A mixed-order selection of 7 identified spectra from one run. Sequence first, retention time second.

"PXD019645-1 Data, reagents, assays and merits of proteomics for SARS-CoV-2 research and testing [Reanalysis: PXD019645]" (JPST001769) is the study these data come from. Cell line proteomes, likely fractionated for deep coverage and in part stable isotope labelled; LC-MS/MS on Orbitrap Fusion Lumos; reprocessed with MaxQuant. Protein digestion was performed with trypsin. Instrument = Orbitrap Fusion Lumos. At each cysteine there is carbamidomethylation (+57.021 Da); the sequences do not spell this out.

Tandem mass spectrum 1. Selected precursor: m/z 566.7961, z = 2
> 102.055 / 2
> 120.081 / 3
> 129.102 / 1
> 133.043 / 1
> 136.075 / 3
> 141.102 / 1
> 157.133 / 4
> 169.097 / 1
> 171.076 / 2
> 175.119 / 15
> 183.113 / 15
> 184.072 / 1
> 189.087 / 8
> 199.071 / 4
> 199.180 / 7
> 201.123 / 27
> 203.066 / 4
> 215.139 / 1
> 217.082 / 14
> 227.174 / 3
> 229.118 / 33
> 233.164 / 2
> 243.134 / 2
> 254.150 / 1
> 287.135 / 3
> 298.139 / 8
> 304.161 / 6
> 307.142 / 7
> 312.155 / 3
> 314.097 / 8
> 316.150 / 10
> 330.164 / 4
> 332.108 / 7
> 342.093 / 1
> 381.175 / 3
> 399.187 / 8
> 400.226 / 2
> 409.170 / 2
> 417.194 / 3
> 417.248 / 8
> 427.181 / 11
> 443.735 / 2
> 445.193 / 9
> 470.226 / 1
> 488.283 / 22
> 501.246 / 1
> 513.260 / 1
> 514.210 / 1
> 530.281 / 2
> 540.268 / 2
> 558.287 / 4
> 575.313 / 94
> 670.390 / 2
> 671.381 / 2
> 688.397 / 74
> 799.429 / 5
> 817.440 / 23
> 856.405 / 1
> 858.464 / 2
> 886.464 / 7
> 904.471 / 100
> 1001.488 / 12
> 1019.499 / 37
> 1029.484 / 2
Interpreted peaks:
ion	m/z
y1 +R	175.119
y2 +E	304.161
y3 +L	417.248
y4 +A	488.283
y5 +S	575.313
y6 +L	688.397
y7 +E	817.440
y8 +S	904.471
y9 +D	1019.499
b2 +LD	229.118
b3 +S	316.150
b4 +E	445.193
y2-NH3	287.135
y6-H2O	670.390
y7-H2O	799.429
y8-H2O	886.464
y8-H2O 2+	443.735
y9-H2O	1001.488
y9-H2O 2+	501.246
b3-H2O	298.139
b4-H2O	427.181
b5-H2O	540.268
a2	201.123
a4	417.194
internal SE-CO	189.087
internal SE-H2O	199.071
internal DS	203.066
internal EL-CO	215.139
internal SE	217.082
internal EL	243.134
internal SEL-H2O	312.155
internal DSE-H2O	314.097
internal SEL	330.164
internal DSE	332.108
E immonium	102.055
ID: LDSELSALER (very strong)
Eluted at 9.5 min

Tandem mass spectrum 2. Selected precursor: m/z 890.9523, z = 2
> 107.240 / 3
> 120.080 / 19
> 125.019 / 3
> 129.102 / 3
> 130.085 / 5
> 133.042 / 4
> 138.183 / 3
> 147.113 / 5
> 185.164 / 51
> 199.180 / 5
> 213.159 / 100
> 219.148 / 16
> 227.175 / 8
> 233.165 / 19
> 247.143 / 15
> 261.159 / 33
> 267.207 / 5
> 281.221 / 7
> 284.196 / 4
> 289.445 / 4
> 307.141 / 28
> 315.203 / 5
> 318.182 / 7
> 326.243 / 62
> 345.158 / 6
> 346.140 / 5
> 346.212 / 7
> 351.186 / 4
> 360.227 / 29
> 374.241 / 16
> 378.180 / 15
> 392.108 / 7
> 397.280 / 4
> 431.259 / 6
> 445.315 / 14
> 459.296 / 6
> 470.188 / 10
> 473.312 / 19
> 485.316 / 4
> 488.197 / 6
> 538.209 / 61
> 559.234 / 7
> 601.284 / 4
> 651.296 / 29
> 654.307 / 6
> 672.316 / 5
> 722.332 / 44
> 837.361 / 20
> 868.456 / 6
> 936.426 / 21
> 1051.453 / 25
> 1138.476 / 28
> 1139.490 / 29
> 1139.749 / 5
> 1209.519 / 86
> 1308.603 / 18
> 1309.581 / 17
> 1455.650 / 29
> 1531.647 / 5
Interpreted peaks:
ion	m/z
y1 +K	147.113
y2 +C	307.141
y3 +A	378.180
y4 +C	538.209
y5 +L	651.296
y6 +A	722.332
y7 +D	837.361
y8 +V	936.426
y9 +D	1051.453
y10 +S	1138.476
y11 +A	1209.519
y12 +V	1308.603
y13 +F	1455.650
b2 +VL	213.159
b3 +L	326.243
b4 +F	473.312
y1-H2O	129.102
y1-NH3	130.085
a2	185.164
a4	445.315
internal LL-CO	199.180
internal FV-CO	219.148
internal LL	227.175
internal LF-CO	233.165
internal FV	247.143
internal LF	261.159
internal FVA	318.182
internal ALC	345.158
internal LFV	360.227
internal LLF	374.241
internal CAC	392.108
F immonium	120.080
C(cam) immonium	133.042
ID: VLLFVASDVDALCACK (very strong)
Eluted at 14.9 min

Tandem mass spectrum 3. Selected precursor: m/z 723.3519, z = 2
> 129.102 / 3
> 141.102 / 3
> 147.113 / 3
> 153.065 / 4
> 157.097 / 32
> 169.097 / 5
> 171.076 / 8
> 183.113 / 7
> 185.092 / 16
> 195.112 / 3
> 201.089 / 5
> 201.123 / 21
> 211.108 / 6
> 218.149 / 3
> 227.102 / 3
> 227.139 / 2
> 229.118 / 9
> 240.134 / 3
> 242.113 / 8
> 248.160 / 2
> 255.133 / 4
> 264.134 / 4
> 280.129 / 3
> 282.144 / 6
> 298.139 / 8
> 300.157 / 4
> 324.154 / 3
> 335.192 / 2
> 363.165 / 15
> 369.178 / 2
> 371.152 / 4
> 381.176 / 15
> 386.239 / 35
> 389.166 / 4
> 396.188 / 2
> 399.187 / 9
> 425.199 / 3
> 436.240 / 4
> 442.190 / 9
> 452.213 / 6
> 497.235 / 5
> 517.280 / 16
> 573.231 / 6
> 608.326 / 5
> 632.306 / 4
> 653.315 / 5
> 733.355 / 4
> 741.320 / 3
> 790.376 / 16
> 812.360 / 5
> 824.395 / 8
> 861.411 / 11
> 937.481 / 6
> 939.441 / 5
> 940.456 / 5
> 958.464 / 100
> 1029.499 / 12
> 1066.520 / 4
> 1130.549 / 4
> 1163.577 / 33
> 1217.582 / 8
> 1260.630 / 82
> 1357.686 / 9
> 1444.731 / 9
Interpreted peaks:
ion	m/z
y1 +K	147.113
y2 +A	218.149
y4 +PA	386.239
y5 +M	517.280
y6 +D	632.306
y7 +T	733.355
y8 +G	790.376
y9 +A	861.411
y10 +P	958.464
y11 +A	1029.499
y12 +T	1130.549
y13 +S	1217.582
b2 +EV	229.118
y1-H2O	129.102
y10-H2O	940.456
b2-H2O	211.108
b3-H2O	298.139
b4-H2O	399.187
a2	201.123
internal AP-CO	141.102
internal AP	169.097
internal APA	240.134
internal PAGTD	442.190
internal PAGTDM	573.231
ID: EVSTAPAGTDMPAAK (very strong)
Eluted at 6.4 min

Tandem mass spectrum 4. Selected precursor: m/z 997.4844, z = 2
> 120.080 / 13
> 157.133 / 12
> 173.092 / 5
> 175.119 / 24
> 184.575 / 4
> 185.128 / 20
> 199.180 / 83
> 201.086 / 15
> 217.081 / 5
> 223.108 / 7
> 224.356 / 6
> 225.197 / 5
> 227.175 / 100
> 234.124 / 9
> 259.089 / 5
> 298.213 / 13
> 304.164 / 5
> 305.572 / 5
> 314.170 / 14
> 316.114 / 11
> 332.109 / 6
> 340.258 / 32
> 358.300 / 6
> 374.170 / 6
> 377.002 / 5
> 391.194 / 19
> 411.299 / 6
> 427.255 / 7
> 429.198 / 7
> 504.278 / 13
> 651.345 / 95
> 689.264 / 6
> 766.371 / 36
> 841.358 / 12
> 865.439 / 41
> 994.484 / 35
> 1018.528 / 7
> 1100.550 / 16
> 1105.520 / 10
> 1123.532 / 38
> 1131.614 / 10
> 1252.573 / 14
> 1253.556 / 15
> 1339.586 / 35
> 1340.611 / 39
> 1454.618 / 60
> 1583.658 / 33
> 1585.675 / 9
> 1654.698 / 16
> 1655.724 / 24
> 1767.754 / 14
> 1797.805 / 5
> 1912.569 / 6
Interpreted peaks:
ion	m/z
y1 +R	175.119
y2 +E	304.164
y3 +S	391.194
y4 +L	504.278
y5 +F	651.345
y6 +D	766.371
y7 +V	865.439
y8 +E	994.484
y9 +E	1123.532
y10 +E	1252.573
y11 +S	1339.586
y12 +D	1454.618
y13 +E	1583.658
y14 +A	1654.698
b2 +LL	227.175
b3 +L	340.258
b4 +A	411.299
y3-NH3	374.170
y9-H2O	1105.520
a2	199.180
internal LA-CO	157.133
internal AE-CO	173.092
internal LA	185.128
internal AE	201.086
internal SE	217.081
internal LLA	298.213
internal LAE	314.170
internal AED	316.114
internal EDS	332.109
internal LLAE	427.255
internal LAED	429.198
F immonium	120.080
ID: LLLAEDSEEEVDFLSER (very strong)
Eluted at 14.6 min

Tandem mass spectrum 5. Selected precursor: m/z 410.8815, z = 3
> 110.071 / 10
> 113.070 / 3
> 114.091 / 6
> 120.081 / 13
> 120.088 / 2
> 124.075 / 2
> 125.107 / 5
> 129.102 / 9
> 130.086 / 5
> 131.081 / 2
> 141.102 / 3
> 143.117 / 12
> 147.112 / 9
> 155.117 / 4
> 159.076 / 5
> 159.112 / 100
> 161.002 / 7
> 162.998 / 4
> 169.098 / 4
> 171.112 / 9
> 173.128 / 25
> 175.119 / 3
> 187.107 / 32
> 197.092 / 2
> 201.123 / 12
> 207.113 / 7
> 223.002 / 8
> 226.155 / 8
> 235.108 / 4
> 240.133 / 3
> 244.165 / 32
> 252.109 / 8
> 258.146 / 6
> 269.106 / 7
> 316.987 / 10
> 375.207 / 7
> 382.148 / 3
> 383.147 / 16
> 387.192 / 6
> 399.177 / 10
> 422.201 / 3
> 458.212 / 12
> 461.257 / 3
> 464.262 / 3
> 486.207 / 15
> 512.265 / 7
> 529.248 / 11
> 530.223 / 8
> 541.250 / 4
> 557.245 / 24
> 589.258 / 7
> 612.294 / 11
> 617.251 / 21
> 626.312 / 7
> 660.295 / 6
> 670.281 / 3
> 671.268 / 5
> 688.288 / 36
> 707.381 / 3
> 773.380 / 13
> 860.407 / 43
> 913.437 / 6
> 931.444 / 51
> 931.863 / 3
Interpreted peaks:
ion	m/z
y1 +K	147.112
y2 +P	244.165
y3 +M	375.207
y4 +H	512.265
y5 +N	626.312
y6 +F	773.380
y6 2+	387.192
y7 +S	860.407
y8 +A	931.444
b2 +LS	201.123
y1-H2O	129.102
y1-NH3	130.086
y2-H2O	226.155
y7-NH3 2+	422.201
y8-H2O	913.437
a2	173.128
internal SVA-H2O	240.133
internal SVA	258.146
internal NHM	383.147
internal FNH	399.177
internal SFNH	486.207
H immonium	110.071
F immonium	120.081
ID: LSVASFNHMPK (very strong)
Eluted at 7.8 min

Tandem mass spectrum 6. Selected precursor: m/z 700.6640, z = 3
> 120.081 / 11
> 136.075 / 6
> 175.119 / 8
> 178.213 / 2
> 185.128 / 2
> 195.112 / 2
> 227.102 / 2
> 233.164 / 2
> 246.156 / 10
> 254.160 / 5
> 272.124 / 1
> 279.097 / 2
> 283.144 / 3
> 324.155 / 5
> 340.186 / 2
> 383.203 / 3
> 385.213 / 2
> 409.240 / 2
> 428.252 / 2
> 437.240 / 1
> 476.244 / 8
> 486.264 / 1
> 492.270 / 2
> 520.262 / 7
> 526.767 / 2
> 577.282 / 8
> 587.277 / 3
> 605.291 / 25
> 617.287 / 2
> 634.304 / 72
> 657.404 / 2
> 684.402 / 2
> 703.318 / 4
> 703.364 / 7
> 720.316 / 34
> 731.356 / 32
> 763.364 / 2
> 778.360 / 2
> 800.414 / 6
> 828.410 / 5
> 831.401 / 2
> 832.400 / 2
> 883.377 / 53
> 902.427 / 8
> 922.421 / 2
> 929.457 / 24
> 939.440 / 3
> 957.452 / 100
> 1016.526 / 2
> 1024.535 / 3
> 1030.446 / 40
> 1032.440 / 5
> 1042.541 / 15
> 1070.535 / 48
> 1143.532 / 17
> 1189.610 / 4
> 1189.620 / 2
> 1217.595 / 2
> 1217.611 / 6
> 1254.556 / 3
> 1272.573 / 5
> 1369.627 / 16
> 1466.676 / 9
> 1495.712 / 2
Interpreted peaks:
ion	m/z
y1 +R	175.119
y2 +A	246.156
y4 +TE	476.244
y5 +E	605.291
y6 +D	720.316
y7 +Y	883.377
y8 +F	1030.446
y9 +L	1143.532
y10 +E	1272.573
y11 +P	1369.627
y12 +P	1466.676
b2 +RP	254.160
b3 +E	383.203
b4 +H	520.262
b5 +G	577.282
b6 +G	634.304
b7 +P	731.356
b8 +P	828.410
b9 +E	957.452
b10 +L	1070.535
b11 +F	1217.611
y5-H2O	587.277
y10-H2O	1254.556
b9-H2O	939.440
b10-H2O 2+	526.767
a4	492.270
a7	703.364
a8	800.414
a9	929.457
a10	1042.541
a11	1189.610
internal PP	195.112
internal PE	227.102
internal YD	279.097
internal PPE	324.155
internal PEL	340.186
internal PPEL	437.240
F immonium	120.081
Y immonium	136.075
ID: RPEHGGPPELFYDETEAR (very strong)
Eluted at 7.7 min

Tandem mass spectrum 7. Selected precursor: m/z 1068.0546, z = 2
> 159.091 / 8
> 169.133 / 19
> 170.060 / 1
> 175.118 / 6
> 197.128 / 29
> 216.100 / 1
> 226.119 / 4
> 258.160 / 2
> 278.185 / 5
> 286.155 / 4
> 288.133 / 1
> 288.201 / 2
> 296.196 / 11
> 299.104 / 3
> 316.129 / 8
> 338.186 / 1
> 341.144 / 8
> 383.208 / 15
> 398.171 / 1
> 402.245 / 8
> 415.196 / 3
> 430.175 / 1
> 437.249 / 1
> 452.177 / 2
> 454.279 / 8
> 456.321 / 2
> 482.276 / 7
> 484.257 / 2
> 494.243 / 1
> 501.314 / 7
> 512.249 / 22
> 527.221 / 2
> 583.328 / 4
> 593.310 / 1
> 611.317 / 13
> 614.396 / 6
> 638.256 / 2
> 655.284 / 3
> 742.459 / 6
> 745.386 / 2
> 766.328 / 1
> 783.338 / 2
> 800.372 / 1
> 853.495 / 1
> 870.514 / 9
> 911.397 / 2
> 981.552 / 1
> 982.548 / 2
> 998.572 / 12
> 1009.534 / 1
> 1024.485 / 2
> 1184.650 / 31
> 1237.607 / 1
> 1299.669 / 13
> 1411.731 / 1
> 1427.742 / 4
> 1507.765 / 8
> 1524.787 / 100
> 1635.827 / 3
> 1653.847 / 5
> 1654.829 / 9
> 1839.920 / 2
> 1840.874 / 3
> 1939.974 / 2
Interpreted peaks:
ion	m/z
y1 +R	175.118
y2 +I	288.201
y3 +N	402.245
y4 +V	501.314
y5 +L	614.396
y6 +Q	742.459
y7 +Q	870.514
y8 +Q	998.572
y9 +W	1184.650
y10 +D	1299.669
y11 +Q	1427.742
y12 +P	1524.787
y14 +WE	1839.920
b2 +VP	197.128
b3 +V	296.196
b4 +W	482.276
b5 +E	611.317
y8-NH3	981.552
y12-NH3	1507.765
y13-H2O	1635.827
b3-H2O	278.185
b5-H2O	593.310
a2	169.133
a4	454.279
internal PQ	226.119
internal VW-CO	258.160
internal VW	286.155
internal WE-CO	288.133
internal WE	316.129
internal PQD	341.144
internal PVW	383.208
internal VWE	415.196
internal QDW	430.175
internal PVWE	512.249
internal PQDW	527.221
internal PQDWQ	655.284
internal PQDWQQ	783.338
W immonium	159.091
ID: VPVWEPQDWQQQLVNIR (very strong)
Eluted at 15.1 min